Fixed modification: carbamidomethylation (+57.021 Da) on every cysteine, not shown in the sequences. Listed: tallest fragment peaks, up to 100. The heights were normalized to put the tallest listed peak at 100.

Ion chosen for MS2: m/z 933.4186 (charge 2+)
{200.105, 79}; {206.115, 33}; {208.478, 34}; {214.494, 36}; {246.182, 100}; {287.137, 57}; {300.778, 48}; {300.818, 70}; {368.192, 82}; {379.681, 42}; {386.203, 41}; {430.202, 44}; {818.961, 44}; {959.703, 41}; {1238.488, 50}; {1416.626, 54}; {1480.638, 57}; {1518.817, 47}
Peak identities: 200.105: b2, 246.182: y2, 287.137: b3, 368.192: b4-H2O, 386.203: b4, 1238.488: y10, 1416.626: y12-CH4SO, 1480.638: y12
Call: AQSVLEEDHYGM[Oxidation]EDVK 0.90
PTMs: oxidation on M12
Molecular formula: C78H120N20O31S
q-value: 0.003
Measured neutral mass: 1864.823 Da
Order not shown by the fragments: A1-Q2, L5-E6, E7-D14, V15-K16

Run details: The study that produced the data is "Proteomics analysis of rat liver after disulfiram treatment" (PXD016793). This one is from Rattus norvegicus. Digestion was done with trypsin. The mass spectrometer used was Q Exactive, with HCD as the fragmentation method.